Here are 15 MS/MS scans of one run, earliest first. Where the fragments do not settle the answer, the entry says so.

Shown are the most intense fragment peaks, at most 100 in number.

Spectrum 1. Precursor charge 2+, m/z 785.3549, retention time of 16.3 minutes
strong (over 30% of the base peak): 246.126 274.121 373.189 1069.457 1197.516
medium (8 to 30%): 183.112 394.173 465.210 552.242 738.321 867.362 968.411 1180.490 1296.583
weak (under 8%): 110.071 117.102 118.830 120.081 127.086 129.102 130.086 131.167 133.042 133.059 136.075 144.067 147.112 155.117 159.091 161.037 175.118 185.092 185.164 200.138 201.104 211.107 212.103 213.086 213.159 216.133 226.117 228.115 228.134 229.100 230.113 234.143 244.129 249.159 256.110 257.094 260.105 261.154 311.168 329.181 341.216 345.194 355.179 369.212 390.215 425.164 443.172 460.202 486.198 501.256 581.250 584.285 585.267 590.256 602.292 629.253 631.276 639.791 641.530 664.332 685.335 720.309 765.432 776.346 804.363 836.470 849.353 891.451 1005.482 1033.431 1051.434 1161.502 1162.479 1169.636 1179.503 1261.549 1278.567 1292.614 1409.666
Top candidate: C[+57.0215]LVQTTEWSAC[+57.0215]SK (prob. 99%)
Bonds covered: 12 of 12 | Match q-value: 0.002 | Precursor neutral mass: 1568.695 Da | Peptide ends: one end was not made by the enzyme
Peak assignments:
  246.126 a2
  274.121 b2
  1069.457 y9
  373.189 b3
  1197.516 y10
  1296.583 y11
  552.242 y5
  968.411 y8
  1180.490 y10-17
  738.321 y6
  394.173 y3
  867.362 y7
  465.210 y4
  133.042 a1
  1179.503 y10-18
  345.194 a3
  234.143 y2
  228.134 int. VQ
  129.102 y1-18
  147.112 y1
  590.256 y10-18(2+)
  1278.567 y11-18
  776.346 precursor-18(2+)
  639.791 y11-18(2+)
  130.086 y1-17
  329.181 int. VQT
  849.353 y7-18
  212.103 int. QT-18
  602.292 b5
  460.202 int. QTTE
  230.113 int. QT
  1409.666 y12
  355.179 b3-18
  216.133 y2-18
  159.091 immonium W
  200.138 int. VQ-28
  585.267 b5-17
  311.168 int. VQT-18
  185.164 int. LV-28
  584.285 b5-18
  213.159 int. LV
  685.335 b6-18
  341.216 int. LVQ
  720.309 y6-18
  256.110 b2-18

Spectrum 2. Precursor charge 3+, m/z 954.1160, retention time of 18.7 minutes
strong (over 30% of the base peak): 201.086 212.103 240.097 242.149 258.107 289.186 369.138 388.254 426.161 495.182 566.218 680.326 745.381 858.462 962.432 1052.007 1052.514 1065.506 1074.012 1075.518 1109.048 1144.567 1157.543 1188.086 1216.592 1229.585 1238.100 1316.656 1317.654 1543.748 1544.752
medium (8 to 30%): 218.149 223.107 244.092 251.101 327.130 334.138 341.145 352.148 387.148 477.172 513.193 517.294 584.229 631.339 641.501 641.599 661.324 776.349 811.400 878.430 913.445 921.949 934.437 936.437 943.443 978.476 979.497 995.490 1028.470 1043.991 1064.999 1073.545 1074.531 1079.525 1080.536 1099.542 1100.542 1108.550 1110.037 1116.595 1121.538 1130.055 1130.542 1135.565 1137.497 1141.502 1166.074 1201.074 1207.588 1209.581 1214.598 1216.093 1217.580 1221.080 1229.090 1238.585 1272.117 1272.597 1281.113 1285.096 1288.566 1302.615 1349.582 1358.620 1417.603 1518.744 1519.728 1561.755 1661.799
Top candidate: EGAEGSAINFSHVDQSDSK[+43.0058]LNNEVAAK (prob. 40%)
Precursor neutral mass: 2859.326 Da
Peak assignments:
  258.107 b3
  858.462 y8
  745.381 y7
  289.186 y3
  1229.585 y23-17(2+) iso1
  242.149 int. VAA
  388.254 y4
  1065.506 y19-17(2+) iso1
  369.138 b4-18
  426.161 b5-18
  240.097 b3-18
  218.149 y2
  1229.090 y23-17(2+)
  513.193 b6-18
  631.339 y6
  1116.595 y10
  387.148 b4
  934.437 y17-17(2+)
  584.229 b7-18
  1064.999 y19-17(2+)
  1121.538 y20-17(2+)
  1214.598 y11-17
  517.294 y5
  1130.055 y20(2+)

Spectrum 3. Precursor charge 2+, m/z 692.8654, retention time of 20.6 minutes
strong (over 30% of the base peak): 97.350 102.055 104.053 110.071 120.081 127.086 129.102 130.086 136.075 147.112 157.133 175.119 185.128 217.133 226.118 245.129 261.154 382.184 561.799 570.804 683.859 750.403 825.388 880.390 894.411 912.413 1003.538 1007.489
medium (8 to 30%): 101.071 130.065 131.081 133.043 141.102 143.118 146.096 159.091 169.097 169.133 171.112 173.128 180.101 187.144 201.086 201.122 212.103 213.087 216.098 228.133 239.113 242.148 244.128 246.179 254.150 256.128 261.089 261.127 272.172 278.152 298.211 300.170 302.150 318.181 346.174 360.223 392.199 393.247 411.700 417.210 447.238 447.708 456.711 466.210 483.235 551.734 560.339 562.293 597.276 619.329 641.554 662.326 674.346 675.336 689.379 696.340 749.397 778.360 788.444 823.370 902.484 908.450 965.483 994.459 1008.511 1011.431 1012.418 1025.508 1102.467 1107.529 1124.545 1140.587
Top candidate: [+26.0157]-FAHTNVESLVNK (prob. 35%)
Precursor neutral mass: 1383.716 Da
Peak assignments:
  129.102 y1-18
  110.071 immonium H
  147.112 y1
  120.081 immonium F
  261.154 y2
  570.804 y10(2+)
  217.133 a2
  130.086 y1-17
  683.859 precursor-18(2+)
  382.184 b3
  1003.538 y9
  245.129 b2
  561.799 y10-18(2+)
  102.055 immonium E
  1007.489 b9-18
  912.413 b8
  894.411 b8-18
  825.388 b7
  244.128 y2-17
  902.484 y8
  360.223 y3
  597.276 b5
  696.340 b6
  201.122 int. SL
  1140.587 y10
  447.708 b8-18(2+)
  560.339 y5
  562.293 y10-17(2+)
  173.128 int. SL-28
  1025.508 b9
  456.711 b8(2+)
  239.113 int. HT
  483.235 b4
  216.098 int. TN
  689.379 y6
  1107.529 b10-17
  146.096 a1
  788.444 y7

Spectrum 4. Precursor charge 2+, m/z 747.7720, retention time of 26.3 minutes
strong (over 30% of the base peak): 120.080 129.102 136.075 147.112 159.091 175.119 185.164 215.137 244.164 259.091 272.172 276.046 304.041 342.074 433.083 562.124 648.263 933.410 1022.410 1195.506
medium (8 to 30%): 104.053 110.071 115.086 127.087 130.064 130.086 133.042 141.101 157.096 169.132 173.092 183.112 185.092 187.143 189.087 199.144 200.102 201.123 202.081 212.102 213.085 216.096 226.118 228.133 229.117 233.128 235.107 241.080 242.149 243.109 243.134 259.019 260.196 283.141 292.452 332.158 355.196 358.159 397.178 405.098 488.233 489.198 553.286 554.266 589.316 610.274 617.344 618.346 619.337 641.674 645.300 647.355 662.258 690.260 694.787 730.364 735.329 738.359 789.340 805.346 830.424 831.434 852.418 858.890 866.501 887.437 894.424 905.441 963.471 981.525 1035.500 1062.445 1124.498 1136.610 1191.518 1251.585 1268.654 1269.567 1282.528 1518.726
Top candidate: C[+39.9949]C[+57.0215]EEWVC[+57.0215]DEPK (prob. 90%)
Bonds covered: 7 of 10 | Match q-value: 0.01 | Precursor neutral mass: 1493.529 Da
Peak assignments:
  648.263 y5
  304.041 b2
  244.164 y2
  933.410 y7
  433.083 b3
  562.124 b4
  147.112 y1
  129.102 y1-18
  159.091 immonium W
  276.046 a2
  355.196 y3-18
  130.086 y1-17
  1062.445 y8
  488.233 y4
  133.042 immonium C(cam)

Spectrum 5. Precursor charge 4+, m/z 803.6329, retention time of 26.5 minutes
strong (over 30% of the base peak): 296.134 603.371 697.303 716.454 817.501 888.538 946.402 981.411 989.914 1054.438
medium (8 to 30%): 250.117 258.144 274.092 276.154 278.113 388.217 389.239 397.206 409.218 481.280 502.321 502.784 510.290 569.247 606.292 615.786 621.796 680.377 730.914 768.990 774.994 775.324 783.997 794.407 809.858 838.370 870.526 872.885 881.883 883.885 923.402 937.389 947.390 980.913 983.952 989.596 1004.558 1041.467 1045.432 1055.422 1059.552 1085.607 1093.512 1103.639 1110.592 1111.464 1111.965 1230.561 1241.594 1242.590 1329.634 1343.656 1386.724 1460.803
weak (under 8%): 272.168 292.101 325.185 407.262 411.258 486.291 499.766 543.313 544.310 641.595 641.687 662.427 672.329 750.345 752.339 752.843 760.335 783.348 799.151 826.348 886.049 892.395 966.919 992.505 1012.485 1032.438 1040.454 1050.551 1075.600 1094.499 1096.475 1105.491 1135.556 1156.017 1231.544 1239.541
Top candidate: SAHLC[+57.0215]QPEGIHIC[+57.0215]DGSESENTATLTLLEK picked at isotope +1 (prob. 99%)
Bonds covered: 23 of 28 | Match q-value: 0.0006 | Precursor neutral mass: 3210.502 Da (M+1 peak)
Peak assignments:
  817.501 y7
  888.538 y8
  946.402 b17(2+)
  296.134 b3
  1054.438 b19(2+)
  603.371 y5
  716.454 y6
  981.411 b18-17(2+)
  697.303 b6
  989.914 b18(2+)
  1111.965 b20(2+) iso1
  881.883 b16(2+)
  989.596 y9
  775.324 b21(3+) iso1
  980.913 b18-18(2+)
  937.389 b17-18(2+)
  409.218 b4
  872.885 b16-18(2+)
  389.239 y3
  1103.639 y10
  838.370 b15(2+)
  809.858 b14(2+)
  615.786 b11(2+)
  1085.607 y10-18
  1093.512 b10
  1045.432 b19-18(2+)
  276.154 y2
  1230.561 b11
  397.206 int. PEGI
  1111.464 b20(2+)
  502.321 y4
  569.247 b5
  1343.656 b12
  258.144 y2-18
  774.994 b21(3+)
  923.402 b8
  870.526 y8-18
  543.313 y10-18(2+)
  486.291 y9-18(2+)
  672.329 b12(2+)
  752.843 b13(2+) iso1
  1135.556 y21-18(2+)
  752.339 b13(2+)

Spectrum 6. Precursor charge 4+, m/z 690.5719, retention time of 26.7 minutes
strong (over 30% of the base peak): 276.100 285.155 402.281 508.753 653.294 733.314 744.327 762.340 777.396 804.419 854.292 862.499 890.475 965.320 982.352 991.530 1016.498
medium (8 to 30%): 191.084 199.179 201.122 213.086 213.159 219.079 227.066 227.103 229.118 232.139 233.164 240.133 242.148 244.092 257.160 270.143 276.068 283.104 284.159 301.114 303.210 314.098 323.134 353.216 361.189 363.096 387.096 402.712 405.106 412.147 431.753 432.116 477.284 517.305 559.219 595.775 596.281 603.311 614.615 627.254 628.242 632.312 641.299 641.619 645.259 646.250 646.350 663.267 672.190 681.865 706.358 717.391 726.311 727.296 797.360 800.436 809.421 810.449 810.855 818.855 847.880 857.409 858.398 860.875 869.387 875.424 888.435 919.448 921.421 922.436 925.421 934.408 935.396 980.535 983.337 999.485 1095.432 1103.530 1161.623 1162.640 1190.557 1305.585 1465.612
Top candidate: QDGQFSVLFTK[+43.0058]C[+57.0215]DSSPDSAEDVRK (prob. 85%)
Bonds covered: 19 of 23 | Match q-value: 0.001 | Protein: Alpha-2-HS-glycoprotein (AHSG, P12763) | Organism: Bos taurus | Precursor neutral mass: 2758.258 Da
Peak assignments:
  1016.498 y9
  733.314 y13(2+)
  508.753 y9(2+)
  804.419 y7
  402.281 y3
  653.294 y12(2+)
  744.327 b7-18
  762.340 b7
  646.350 y5
  1190.557 y11
  645.259 b6-18
  857.409 b8-18
  1103.530 y10
  860.875 y15-17(2+)
  934.408 y16-17(2+)
  875.424 b8
  919.448 y8
  301.114 b3
  869.387 y15(2+)
  517.305 y4
  412.147 b4-17
  717.391 y6
  596.281 y11(2+) iso1
  227.066 b2-17
  559.219 b5-17
  818.855 y14(2+)
  1305.585 y12
  595.775 y11(2+)
  646.250 b6-17
  363.096 int. C[+57.0215]DS
  858.398 b8-17
  663.267 b6
  1465.612 y13
  283.104 b3-18
  402.712 y7(2+)
  244.092 b2
  303.210 y2

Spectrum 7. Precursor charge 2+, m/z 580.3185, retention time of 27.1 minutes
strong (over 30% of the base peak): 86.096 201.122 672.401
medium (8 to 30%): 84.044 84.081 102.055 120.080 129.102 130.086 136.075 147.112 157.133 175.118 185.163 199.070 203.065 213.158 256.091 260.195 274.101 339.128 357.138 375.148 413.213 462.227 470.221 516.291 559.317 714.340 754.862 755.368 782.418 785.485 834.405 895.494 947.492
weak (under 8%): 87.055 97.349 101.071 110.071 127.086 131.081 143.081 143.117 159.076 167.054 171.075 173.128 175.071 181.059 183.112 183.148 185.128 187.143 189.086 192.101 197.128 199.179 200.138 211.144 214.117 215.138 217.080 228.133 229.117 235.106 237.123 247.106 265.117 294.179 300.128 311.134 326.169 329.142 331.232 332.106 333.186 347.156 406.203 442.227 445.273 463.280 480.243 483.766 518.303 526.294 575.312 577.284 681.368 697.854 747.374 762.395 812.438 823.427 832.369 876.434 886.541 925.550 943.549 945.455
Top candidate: [+27.9949]-STGTLLNNAIK (prob. 85%)
Bonds covered: 9 of 10 | Protein: Alpha-2-macroglobulin (A2M, Q7SIH1) | Organism: Bos taurus | Precursor neutral mass: 1158.622 Da
Peak assignments:
  86.096 immonium L/I
  672.401 y6
  357.138 b4-18
  559.317 y5
  785.485 y7
  147.112 y1
  256.091 b3-18
  274.101 b3
  413.213 int. LNNA
  199.070 b2-18
  375.148 b4
  470.221 b5-18
  84.081 immonium K-17
  130.086 y1-17
  260.195 y2
  129.102 y1-18
  463.280 y9-18(2+)
  217.080 b2
  300.128 int. NNA
  347.156 a4
  943.549 y9
  445.273 y4
  87.055 immonium N
  331.232 y3
  189.086 a2
  925.550 y9-18

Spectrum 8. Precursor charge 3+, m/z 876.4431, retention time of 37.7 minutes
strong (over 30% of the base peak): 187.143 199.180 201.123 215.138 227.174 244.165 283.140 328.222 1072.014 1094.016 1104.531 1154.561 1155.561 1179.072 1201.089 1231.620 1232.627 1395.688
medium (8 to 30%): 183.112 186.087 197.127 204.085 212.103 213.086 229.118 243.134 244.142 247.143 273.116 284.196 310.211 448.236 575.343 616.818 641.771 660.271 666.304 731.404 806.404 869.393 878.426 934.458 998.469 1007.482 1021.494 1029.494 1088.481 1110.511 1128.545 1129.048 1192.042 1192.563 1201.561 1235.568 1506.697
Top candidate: LITLEEEM[+15.9949]T[+27.9949]KYKPESTELTAEK (prob. 20%); else LITLEEEM[+15.9949]TKYKPEST[+27.9949]ELTAEK (prob. 5%)
These differ only in where the modification sits.
Precursor neutral mass: 2626.307 Da
Peak assignments, taking the likeliest candidate:
  1104.531 b9
  199.180 a2
  1232.627 b10
  227.174 b2
  328.222 b3
  1201.089 y20(2+)
  1395.688 b11
  1094.016 y18(2+)
  310.211 b3-18
  1192.563 y20-17(2+)
  1192.042 y20-18(2+)
  1029.494 y17(2+)
  1007.482 y9
  616.818 b10(2+)
  448.236 y4

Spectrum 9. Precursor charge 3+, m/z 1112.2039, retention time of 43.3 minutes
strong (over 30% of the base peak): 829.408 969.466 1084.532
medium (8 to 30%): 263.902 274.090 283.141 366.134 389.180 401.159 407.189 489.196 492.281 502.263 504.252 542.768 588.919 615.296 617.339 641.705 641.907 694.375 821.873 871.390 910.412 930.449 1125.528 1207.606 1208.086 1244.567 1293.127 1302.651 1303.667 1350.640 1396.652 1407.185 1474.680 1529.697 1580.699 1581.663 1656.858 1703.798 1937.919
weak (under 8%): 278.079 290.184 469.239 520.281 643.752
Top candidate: LTDLGDPSEPAATQPPTLGLDC[+57.0215]PGTPDLSQNR picked at isotope +1 (prob. 90%)
Bonds covered: 9 of 31 | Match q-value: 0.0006 | Protein: Phospholipase (PLD2, A0A8C0MYC8) | Organism: Canis lupus | Precursor neutral mass: 3333.590 Da (M+1 peak)
Peak assignments:
  969.466 y18(2+)
  829.408 y7
  1084.532 y10
  1529.697 y14
  1244.567 y11
  1396.652 b14
  1937.919 y18
  504.252 y4
  615.296 b6
  910.412 b9-18
  542.768 y10(2+)
  617.339 y5
  930.449 y8
  469.239 int. PAATQ

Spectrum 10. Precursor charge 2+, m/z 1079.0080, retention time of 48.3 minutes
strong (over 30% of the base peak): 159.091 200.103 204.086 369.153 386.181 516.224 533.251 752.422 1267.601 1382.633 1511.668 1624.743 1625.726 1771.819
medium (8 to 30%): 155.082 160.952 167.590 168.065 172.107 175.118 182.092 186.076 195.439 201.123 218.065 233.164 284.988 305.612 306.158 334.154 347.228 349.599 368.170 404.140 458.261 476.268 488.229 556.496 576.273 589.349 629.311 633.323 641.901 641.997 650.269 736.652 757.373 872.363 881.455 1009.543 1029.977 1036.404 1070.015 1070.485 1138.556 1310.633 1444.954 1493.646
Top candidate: QAWFIEN[+0.9840]EEQEYIETVK (prob. 99%)
Bonds covered: 12 of 16 | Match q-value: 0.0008 | Precursor neutral mass: 2156.001 Da
Peak assignments:
  1511.668 y12
  386.181 b3
  1382.633 y11
  159.091 immonium W
  1771.819 y14
  1624.743 y13
  369.153 b3-17
  200.103 b2
  1267.601 y10
  516.224 b4-17
  533.251 b4
  752.422 y6
  1138.556 y9
  306.158 int. WF-28
  589.349 y5
  347.228 y3
  1493.646 y12-18
  757.373 b6-18
  334.154 int. WF
  368.170 b3-18
  1070.485 precursor-17(2+)
  172.107 a2
  881.455 y7
  629.311 b5-17
  182.092 b2-18
  476.268 y4
  458.261 y4-18
  201.123 int. TV

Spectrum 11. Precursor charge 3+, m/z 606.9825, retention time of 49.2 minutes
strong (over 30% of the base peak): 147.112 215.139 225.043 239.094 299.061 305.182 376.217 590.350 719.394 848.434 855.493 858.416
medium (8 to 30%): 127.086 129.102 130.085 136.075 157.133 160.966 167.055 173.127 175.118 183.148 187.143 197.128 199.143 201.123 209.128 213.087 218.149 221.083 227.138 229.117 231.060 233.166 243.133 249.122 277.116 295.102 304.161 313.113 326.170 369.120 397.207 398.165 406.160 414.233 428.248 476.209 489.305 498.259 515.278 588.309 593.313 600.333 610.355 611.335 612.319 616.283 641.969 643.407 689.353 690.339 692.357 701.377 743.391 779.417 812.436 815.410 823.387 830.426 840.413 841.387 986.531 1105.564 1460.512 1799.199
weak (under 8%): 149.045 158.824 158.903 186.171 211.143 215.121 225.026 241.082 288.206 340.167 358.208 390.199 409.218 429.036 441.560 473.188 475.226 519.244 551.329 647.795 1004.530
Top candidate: LEK[+43.0058]TIDDLEETLASAK (prob. 85%)
Bonds covered: 13 of 15 | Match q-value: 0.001 | Precursor neutral mass: 1817.926 Da
Peak assignments:
  848.434 y8
  719.394 y7
  376.217 y4
  590.350 y6
  858.416 b7
  305.182 y3
  215.139 a2
  147.112 y1
  130.085 y1-17
  830.426 y8-18
  129.102 y1-18
  414.233 b3
  489.305 y5
  218.149 y2
  701.377 y7-18
  515.278 b4
  397.207 b3-17
  841.387 b7-17
  201.123 y2-17
  243.133 b2
  840.413 b7-18
  610.355 b5-18
  611.335 b5-17
  498.259 b4-17
  743.391 b6
  473.188 int. DDLE
  358.208 y4-18

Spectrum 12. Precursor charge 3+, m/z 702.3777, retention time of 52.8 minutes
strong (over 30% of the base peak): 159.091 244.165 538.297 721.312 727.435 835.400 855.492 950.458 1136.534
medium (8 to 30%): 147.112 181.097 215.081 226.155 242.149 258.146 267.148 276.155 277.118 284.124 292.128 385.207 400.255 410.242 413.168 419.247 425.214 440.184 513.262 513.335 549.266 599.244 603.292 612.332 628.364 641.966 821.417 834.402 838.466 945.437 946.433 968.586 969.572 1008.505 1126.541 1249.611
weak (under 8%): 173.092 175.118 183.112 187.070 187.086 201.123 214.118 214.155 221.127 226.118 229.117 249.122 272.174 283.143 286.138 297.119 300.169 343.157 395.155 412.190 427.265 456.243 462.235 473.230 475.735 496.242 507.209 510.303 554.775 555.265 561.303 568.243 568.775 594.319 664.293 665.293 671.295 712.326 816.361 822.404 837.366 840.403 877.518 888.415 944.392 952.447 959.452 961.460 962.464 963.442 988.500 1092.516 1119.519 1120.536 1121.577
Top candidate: IPQAQPGEEWLQVDLGVPK picked at isotope +1 (prob. 99%)
Bonds covered: 12 of 18 | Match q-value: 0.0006 | Protein: Neuropilin (NRP2, A0A8C0MLU9) | Organism: Canis lupus | Precursor neutral mass: 2104.111 Da (M+1 peak)
Peak assignments:
  244.165 y2
  159.091 immonium W
  950.458 b9
  538.297 b5
  855.492 y8
  1136.534 b10
  727.435 y7
  425.214 int. PQAQ
  628.364 y6
  147.112 y1
  968.586 y9
  821.417 b8
  413.168 int. PGEE
  838.466 y8-17
  242.149 int. LQ
  400.255 y4
  513.335 y5
  599.244 int. PGEEW
  385.207 int. VDLG
  284.124 int. PGE
  1249.611 b11
  419.247 y8-18(2+)
  226.155 y2-18
  410.242 b4
  712.326 int. PGEEWL
  272.174 int. WL-28
  229.117 int. DL
  456.243 int. LQVD
  510.303 a5
  1119.519 b10-17
  226.118 int. PQ
  187.070 int. GE
  201.123 int. DL-28
  286.138 int. DLG
  300.169 int. WL
  214.155 int. LQ-28

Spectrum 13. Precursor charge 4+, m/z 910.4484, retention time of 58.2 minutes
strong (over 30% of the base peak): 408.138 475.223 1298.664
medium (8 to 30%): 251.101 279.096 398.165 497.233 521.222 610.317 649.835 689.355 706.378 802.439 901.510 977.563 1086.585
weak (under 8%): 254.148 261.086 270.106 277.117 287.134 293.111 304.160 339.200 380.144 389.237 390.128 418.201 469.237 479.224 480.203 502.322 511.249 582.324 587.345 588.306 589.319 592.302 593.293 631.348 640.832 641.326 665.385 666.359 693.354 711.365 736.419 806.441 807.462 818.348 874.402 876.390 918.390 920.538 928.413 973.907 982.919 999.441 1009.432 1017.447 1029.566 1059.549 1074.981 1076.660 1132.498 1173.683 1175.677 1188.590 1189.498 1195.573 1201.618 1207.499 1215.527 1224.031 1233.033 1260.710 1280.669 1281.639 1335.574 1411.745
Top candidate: ESGYMHIQC[+57.0215]TKPDTVGC[+57.0215]ALNDSPVGLAAYILEK picked at isotope +1 (prob. 85%)
Bonds covered: 15 of 32 | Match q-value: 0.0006 | Protein: Epoxide hydrolase 1 (EPHX1, A0A8C0SEZ0) | Organism: Canis lupus | Precursor neutral mass: 3637.764 Da (M+1 peak)
Peak assignments:
  977.563 y9
  1173.683 y11
  807.462 y7
  587.345 y11(2+)
  1189.498 b21(2+)
  736.419 y6
  1074.981 b19(2+)
  1233.033 b22(2+)
  1224.031 b22-18(2+)
  1009.432 b18-18(2+)
  928.413 b8-18
  665.385 y5
  389.237 y3
  920.538 y8
  1260.710 y12
  982.919 b17(2+)
  818.348 b7
  1335.574 b11
  502.322 y4
  1207.499 b10
  874.402 b15(2+)
  973.907 b17-18(2+)

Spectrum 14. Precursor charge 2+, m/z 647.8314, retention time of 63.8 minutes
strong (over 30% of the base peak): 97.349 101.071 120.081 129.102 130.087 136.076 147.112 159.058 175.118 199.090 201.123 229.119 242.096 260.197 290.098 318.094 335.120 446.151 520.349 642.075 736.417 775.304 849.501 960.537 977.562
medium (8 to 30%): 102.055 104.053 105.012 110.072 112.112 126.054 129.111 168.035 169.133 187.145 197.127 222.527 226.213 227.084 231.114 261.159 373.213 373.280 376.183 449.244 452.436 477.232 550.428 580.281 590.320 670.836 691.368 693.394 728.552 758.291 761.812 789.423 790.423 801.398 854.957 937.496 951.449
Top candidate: [+26.0157]-C[+57.0215]MQLTDFILK (prob. 90%)
Bonds covered: 7 of 9 | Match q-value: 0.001 | Precursor neutral mass: 1293.648 Da
Peak assignments:
  290.098 a2
  120.081 immonium F
  147.112 y1
  446.151 b3
  129.102 y1-18
  977.562 y8
  101.071 immonium Q
  318.094 b2
  960.537 y8-17
  260.197 y2
  849.501 y7
  736.417 y6
  130.087 y1-17
  159.058 a1
  520.349 y4
  775.304 b6
  104.053 immonium M
  373.280 y3
  261.159 int. FI
  758.291 b6-17
  477.232 int. LTDF
  376.183 int. DFI

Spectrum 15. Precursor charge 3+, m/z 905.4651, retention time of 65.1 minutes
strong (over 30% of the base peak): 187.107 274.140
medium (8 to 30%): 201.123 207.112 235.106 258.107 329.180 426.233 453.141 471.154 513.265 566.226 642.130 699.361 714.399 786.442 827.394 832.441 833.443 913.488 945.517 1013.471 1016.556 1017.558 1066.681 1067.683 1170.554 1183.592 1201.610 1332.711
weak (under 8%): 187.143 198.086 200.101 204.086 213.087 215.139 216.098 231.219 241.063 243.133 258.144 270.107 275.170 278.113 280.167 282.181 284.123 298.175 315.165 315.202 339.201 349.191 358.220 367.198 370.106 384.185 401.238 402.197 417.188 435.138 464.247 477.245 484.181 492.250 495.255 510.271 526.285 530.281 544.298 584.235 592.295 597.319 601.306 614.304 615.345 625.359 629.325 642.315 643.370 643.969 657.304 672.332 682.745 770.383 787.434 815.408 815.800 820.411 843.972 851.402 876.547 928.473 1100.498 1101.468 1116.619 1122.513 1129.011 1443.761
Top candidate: VSITELAQASNSLISWGQEPSLQSPA picked at isotope +1 (prob. 90%)
Bonds covered: 11 of 25 | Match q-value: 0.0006 | Protein: DDRGK domain-containing protein 1 (DDRGK1, A0A8C0YZX5) | Organism: Canis lupus | Precursor neutral mass: 2713.373 Da (M+1 peak)
Peak assignments:
  187.107 b2
  274.140 y3
  426.233 int. PSLQ
  699.361 y7
  513.265 int. PSLQS
  1201.610 b12
  1013.471 y10
  913.488 b9
  1183.592 b12-18
  714.399 b7
  329.180 int. SLQ
  384.185 y4-18
  282.181 b3-18
  530.281 b5
  280.167 int. PSL-18
  298.175 int. PSL
  643.370 b6
  401.238 b4
  625.359 b6-18
  402.197 y4
  315.165 int. NSL

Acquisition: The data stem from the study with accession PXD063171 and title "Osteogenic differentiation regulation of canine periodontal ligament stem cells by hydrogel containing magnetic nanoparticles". The biological material was derived from Canis lupus lupus. Sample conditions: material: periodontal ligament stem cells. The protease used was trypsin. Instrument: Q Exactive.